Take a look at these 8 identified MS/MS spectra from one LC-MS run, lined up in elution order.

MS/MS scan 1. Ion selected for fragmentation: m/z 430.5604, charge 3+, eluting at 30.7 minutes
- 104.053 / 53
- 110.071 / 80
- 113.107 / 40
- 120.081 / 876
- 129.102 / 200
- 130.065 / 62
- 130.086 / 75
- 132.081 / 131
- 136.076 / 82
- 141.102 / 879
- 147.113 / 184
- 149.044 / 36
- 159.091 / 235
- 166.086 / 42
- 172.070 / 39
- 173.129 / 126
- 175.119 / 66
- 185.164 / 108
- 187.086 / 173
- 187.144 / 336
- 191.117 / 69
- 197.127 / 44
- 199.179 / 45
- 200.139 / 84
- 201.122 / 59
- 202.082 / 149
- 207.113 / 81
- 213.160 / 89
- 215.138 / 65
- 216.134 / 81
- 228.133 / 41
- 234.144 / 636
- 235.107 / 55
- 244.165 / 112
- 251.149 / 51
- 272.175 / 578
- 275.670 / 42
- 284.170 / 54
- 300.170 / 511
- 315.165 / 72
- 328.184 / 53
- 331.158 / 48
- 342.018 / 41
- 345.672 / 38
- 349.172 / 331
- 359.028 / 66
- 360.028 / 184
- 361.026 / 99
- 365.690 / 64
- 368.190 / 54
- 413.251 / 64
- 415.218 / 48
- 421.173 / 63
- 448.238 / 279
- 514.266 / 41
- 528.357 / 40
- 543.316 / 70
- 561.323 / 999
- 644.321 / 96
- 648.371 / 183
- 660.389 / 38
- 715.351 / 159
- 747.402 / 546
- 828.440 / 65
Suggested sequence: FSNLIASC(cam)LHK, high, 99%
Identified fragments: imm(F) 120.081 | y(6)-H2O++ 349.172 | y(1)-H2O 129.102 | y(1) 147.113 | y(6) 715.351 | y(5) 644.321 | a(2) 207.113 | imm(H) 110.071 | y(1)-NH3 130.086 | y(7) 828.440 | b(2) 235.107 | y(2) 284.170

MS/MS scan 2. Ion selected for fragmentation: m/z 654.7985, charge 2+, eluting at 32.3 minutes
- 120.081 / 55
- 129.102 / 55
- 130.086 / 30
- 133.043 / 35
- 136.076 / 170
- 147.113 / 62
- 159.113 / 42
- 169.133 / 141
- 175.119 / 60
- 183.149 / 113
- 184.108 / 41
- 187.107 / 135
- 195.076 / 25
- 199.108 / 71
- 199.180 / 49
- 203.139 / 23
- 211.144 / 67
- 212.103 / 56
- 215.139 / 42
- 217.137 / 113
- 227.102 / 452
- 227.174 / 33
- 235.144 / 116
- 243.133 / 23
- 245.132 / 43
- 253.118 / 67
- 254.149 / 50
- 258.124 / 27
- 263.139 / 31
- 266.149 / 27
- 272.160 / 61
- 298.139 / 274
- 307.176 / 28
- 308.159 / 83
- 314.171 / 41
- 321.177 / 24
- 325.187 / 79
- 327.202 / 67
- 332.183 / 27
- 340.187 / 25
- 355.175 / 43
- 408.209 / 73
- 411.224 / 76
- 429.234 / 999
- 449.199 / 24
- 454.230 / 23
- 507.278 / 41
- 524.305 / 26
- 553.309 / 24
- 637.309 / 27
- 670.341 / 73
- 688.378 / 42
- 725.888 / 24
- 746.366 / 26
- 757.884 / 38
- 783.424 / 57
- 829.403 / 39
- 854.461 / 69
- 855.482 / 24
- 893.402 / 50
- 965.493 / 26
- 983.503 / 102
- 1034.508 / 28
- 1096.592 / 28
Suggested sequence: C(cam)NSC(cam)VWEVVR, fairly high, 90%
Identified fragments: y(1) 175.119 | y(5) 688.378 | a(1) 133.043 | y(8) 1034.508
Likely co-fragmented peptide: NPIEAIYVSSSK (2+, m/z 654.35): y(1) 147.113 | b(2) 212.103 | y(3) 321.177 | b(3) 325.187 | y(4) 408.209 | b(4) 454.230 | y(5) 507.278 | y(6) 670.341 | y(7) 783.424 | y(8) 854.461 | y(9) 983.503 | y(10) 1096.592

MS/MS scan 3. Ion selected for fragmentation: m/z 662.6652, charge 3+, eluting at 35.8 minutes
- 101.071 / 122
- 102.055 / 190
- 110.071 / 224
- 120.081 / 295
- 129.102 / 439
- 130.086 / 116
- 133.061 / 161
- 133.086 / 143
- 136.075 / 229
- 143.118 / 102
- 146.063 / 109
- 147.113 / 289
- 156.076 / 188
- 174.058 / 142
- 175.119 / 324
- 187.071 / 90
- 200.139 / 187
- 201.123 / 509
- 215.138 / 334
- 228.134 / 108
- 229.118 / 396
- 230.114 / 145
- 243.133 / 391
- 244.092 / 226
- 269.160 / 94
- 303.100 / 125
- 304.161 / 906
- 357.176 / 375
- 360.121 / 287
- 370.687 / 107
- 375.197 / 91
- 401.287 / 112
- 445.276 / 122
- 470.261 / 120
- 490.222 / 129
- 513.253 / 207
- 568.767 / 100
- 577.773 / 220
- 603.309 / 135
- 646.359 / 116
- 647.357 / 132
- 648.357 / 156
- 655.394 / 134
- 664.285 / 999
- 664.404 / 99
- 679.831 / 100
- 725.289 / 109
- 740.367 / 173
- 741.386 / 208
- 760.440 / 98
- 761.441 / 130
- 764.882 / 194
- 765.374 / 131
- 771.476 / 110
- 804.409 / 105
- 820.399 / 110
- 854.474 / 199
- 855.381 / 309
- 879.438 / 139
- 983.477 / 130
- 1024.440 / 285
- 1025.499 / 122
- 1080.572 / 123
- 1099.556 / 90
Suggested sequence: VETQGIC(cam)VGHTLMDQGLK, fairly high, 90%
Identified fragments: a(2) 201.123 | y(1)-H2O 129.102 | b(2) 229.118 | b(16)-NH3++ 855.381 | y(1) 147.113 | imm(H) 110.071 | y(9)-NH3++ 513.253 | y(14)++ 764.882 | imm(E) 102.055 | y(16)++ 879.438 | y(4) 445.276 | imm(Q) 101.071 | y(9)-NH3 1025.499 | y(1)-NH3 130.086 | y(15)-NH3++ 820.399 | y(12)++ 679.831 | y(10) 1099.556

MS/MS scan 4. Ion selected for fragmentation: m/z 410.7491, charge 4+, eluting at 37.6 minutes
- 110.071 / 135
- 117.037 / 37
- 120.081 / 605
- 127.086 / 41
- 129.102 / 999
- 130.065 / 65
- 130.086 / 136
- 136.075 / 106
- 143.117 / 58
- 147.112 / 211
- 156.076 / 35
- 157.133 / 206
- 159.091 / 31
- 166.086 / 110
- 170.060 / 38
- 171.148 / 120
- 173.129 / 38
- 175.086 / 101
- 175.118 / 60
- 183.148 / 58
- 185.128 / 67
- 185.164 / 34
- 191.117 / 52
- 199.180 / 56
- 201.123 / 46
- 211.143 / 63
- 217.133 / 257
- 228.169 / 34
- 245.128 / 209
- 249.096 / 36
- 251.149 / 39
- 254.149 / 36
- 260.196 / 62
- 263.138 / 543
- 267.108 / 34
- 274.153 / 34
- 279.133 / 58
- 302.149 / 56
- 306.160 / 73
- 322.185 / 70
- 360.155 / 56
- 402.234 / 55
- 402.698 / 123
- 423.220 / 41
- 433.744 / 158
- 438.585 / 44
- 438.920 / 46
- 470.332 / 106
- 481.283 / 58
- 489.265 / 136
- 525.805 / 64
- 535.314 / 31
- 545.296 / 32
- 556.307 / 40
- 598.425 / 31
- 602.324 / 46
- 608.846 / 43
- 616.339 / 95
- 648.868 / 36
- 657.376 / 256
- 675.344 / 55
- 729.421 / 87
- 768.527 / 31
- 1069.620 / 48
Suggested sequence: VVKPFDGEGLKPLLK, high, 99%
Identified fragments: y(1)-H2O 129.102 | imm(F) 120.081 | y(12)++ 657.376 | y(1) 147.112 | y(1)-NH3 130.086 | a(2) 171.148 | y(4) 470.332 | y(2) 260.196 | y(13)+++ 481.283 | internal PFD 360.155 | y(10) 1069.620 | y(12)+++ isotope 438.920 | y(12)+++ 438.585 | y(11)++ 608.846 | y(12)-NH3++ 648.868 | y(7) 768.527 | y(10)++ 535.314 | y(5) 598.425

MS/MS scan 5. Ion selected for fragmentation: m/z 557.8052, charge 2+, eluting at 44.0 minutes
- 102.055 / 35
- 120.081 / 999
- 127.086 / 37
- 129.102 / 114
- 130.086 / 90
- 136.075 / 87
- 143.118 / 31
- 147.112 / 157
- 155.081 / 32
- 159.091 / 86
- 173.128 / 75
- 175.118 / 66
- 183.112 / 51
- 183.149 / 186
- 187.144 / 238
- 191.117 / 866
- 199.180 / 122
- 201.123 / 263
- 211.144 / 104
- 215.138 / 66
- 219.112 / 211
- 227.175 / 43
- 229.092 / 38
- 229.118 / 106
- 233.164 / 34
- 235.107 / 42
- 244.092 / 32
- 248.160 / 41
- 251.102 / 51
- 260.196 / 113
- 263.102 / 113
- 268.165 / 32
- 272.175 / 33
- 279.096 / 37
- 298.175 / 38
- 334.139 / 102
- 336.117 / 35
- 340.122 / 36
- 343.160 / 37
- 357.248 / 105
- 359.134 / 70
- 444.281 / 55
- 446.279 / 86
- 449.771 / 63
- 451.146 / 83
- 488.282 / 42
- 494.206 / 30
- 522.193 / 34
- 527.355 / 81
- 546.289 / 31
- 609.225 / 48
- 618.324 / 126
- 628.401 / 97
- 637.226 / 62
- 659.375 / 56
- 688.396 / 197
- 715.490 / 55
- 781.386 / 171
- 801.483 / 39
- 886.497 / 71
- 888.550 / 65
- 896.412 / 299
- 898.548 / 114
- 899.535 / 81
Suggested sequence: VENLLEELR, fairly high, 90%
Identified fragments: a(2) 201.123 | b(2) 229.118 | y(7) 886.497 | y(1) 175.118 | y(5) 659.375 | b(3) 343.160 | imm(E) 102.055 | y(4) 546.289
Likely co-fragmented peptide: AFDYGDWIK (2+, m/z 557.76): y(1) 147.112 | b(2) 219.112 | y(2) 260.196 | b(3) 334.139 | y(3) 446.279 | y(5) 618.324 | y(6) 781.386 | y(7) 896.412

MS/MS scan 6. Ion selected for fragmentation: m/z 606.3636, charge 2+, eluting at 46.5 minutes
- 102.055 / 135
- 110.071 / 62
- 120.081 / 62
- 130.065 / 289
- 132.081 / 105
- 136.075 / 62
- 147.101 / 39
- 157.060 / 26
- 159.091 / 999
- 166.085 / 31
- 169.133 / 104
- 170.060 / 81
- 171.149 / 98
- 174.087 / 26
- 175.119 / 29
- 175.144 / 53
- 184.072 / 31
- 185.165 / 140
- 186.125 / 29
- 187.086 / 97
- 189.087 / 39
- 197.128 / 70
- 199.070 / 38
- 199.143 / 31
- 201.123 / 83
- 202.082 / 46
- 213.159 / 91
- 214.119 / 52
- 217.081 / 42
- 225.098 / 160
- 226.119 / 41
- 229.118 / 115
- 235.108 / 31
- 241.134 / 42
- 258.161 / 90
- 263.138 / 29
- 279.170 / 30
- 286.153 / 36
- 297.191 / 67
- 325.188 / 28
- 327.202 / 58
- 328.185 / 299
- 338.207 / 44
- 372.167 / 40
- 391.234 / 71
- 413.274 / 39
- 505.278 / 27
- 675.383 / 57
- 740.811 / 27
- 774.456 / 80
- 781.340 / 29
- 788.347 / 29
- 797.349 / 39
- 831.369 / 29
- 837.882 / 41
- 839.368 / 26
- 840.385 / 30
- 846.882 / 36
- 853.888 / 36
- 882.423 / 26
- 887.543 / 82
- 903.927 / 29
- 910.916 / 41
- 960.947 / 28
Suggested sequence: AGPVLVAVNPFK, fairly high, 90%
Identified fragments: y(8) 887.543 | y(7) 774.456 | y(3) 391.234 | a(4) 297.191 | imm(F) 120.081 | y(6) 675.383 | b(3) 226.119 | b(4) 325.188 | y(4) 505.278

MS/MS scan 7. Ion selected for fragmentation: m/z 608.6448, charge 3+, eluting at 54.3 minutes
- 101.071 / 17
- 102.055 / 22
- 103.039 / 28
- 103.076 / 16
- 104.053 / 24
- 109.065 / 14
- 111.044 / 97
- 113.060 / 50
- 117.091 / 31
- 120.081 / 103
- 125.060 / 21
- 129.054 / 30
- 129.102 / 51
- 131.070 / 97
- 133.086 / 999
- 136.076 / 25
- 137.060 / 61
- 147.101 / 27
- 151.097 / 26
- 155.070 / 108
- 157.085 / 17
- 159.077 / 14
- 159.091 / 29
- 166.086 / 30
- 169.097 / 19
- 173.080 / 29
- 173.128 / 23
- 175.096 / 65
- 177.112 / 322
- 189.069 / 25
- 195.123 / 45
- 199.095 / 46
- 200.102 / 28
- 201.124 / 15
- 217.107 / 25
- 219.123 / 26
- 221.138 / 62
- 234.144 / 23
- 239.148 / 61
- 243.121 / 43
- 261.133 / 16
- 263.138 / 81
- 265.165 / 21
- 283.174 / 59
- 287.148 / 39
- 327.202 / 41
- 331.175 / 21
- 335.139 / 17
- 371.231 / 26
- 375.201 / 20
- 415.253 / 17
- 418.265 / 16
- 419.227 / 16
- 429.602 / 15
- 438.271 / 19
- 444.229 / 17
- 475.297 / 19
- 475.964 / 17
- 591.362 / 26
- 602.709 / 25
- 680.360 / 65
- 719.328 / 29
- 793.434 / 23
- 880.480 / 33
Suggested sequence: MGVGVTAEAQSIFDALSK, fairly high, 90%
Identified fragments: imm(F) 120.081 | y(6) 680.360 | y(1)-H2O 129.102 | y(8) 880.480 | b(2) 189.069 | imm(M) 104.053 | y(2) 234.144 | imm(E) 102.055 | b(5) 444.229 | imm(Q) 101.071 | y(4) 418.265 | y(4)-NH3++ 201.124

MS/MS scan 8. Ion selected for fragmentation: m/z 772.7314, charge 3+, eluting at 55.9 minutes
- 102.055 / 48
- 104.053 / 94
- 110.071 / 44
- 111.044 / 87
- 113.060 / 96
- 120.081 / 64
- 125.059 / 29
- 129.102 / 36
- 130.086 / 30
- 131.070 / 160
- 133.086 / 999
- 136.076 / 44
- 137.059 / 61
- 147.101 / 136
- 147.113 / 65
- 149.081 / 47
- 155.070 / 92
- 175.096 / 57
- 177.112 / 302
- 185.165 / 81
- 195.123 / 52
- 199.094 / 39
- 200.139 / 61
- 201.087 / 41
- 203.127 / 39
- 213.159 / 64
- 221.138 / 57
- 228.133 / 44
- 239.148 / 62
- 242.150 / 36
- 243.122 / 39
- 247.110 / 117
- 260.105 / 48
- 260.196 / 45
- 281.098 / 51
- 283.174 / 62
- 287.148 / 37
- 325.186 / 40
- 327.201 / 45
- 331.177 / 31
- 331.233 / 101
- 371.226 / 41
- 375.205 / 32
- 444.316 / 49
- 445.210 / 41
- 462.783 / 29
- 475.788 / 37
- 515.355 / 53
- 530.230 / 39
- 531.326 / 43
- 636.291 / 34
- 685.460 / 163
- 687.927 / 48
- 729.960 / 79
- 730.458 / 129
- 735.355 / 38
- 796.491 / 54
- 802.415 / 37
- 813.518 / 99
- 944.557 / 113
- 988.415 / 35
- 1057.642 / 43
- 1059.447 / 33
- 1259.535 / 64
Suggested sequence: VIGASMC(cam)GPDAAEIMQGIAIALK, high, 99%
Identified fragments: y(7) 685.460 | y(9) 944.557 | y(3) 331.233 | y(8) 813.518 | imm(M) 104.053 | a(2) 185.165 | y(1) 147.113 | b(13) 1259.535 | b(2) 213.159 | y(8)-NH3 796.491 | y(5) 515.355 | y(4) 444.316 | imm(E) 102.055 | y(2) 260.196 | y(10) 1057.642 | internal AEIM 445.210 | y(1)-H2O 129.102 | internal IGA 242.150 | b(10) 988.415 | b(11) 1059.447 | y(1)-NH3 130.086

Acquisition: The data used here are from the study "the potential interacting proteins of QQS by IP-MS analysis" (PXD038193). The biological material was derived from Arabidopsis thaliana. Sample details: material: anthers; time: flower stage 12-15; genotype: wild type; extract: anti-FLAG immunoprecipitation. Proteins were proteolysed with trypsin. Data were collected with HCD fragmentation on LTQ.